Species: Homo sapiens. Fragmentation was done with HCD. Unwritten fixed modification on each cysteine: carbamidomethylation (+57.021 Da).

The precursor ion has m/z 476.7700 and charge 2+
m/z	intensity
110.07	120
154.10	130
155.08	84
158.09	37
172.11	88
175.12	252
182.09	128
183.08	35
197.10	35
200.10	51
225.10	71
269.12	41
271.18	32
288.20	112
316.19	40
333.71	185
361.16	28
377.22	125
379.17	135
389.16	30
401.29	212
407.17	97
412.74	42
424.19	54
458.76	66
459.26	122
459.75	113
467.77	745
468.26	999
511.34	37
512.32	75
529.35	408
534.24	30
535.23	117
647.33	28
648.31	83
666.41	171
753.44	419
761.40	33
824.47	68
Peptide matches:
1. QASHQLLR, probability 99%
Mods: none | Elemental formula: C40H69N15O12 | Calculated mass: 951.5250 Da | Intensity explained: 87% | Cleavages seen: 7 of 7 | Protein match: Uroporphyrinogen decarboxylase (UROD, P06132) | Location: 186-193 | Organism: Homo sapiens | Residues the ladder does not order: none
Annotated peaks:
  110.07 immonium H
  158.09 y1-NH3
  172.11 a2
  175.12 y1
  182.09 b2-H2O
  183.08 b2-NH3
  197.10 internal-SH-CO
  200.10 b2
  225.10 internal-SH
  269.12 b3-H2O
  271.18 y2-NH3
  288.20 y2
  333.71 y5^2
  377.22 y6^2
  401.29 y3
  407.17 b4-NH3
  412.74 y7^2
  424.19 b4
  467.77 precursor-H2O^2
  468.26 precursor-NH3^2
  511.34 y4-H2O
  512.32 y4-NH3
  529.35 y4
  534.24 b5-H2O
  535.23 b5-NH3
  647.33 b6-H2O
  648.31 b6-NH3
  666.41 y5
  753.44 y6
  761.40 b7-NH3
  824.47 y7